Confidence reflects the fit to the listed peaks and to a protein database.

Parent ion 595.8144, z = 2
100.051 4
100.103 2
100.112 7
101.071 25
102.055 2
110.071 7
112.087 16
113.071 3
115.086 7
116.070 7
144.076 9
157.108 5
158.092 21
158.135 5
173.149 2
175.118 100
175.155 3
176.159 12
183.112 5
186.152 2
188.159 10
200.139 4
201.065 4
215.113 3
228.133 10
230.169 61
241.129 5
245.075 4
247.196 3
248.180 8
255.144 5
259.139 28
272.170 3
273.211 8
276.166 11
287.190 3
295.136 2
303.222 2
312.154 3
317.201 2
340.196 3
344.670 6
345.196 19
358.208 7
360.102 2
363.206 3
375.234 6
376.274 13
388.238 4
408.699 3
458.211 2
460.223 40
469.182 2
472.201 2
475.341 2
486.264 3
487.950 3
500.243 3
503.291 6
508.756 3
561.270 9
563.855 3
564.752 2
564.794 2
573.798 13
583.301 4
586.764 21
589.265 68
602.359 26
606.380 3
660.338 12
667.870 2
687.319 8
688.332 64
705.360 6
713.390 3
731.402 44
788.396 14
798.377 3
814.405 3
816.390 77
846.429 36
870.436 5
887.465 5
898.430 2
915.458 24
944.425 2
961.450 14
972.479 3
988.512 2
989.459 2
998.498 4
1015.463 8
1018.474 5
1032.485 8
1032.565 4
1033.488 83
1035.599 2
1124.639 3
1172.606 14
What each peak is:
mz,ion
101.071,immonium Q
102.055,immonium E
112.087,immonium R-NH3
157.108,y(1)-H2O
158.092,y(1)-NH3
175.118,y(1)
200.139,internal VQ-CO
228.133,internal VQ
230.169,intact tag
245.075,internal DE
259.139,y(2)-NH3
276.166,y(2)
317.201,a(1)
345.196,b(1)
358.208,y(3)-NH3
375.234,y(3)
460.223,b(2)
472.201,internal DEVQ
486.264,y(4)-NH3
503.291,y(4)
561.270,a(3)
589.265,b(3)
602.359,y(5)
660.338,a(4)
688.332,b(4)
713.390,y(6)-H2O
731.402,y(6)
788.396,a(5)
798.377,b(5)-H2O
816.390,b(5)
846.429,y(7)
887.465,a(6)
898.430,b(6)-NH3
915.458,b(6)
998.498,b(7)-H2O
Candidate: (tmt)-DDEVQVTR
Assignment confidence: 99%
Elemental formula: C46[13C]4H84N13[15N]O19
Theoretical neutral mass: 1189.6142 Da
Error: +0.1 ppm
Source protein: KOW domain-containing protein (NEMVEDRAFT_v1g236320, A7RGT2)
Protein positions: 52-59
Order not shown by the fragments: none

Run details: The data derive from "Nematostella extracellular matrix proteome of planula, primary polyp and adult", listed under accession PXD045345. Sample: Nematostella vectensis. Conditions of this sample: material: decellularized mesoglea (extracellular matrix). The enzyme used for digestion was trypsin. Run on Q Exactive.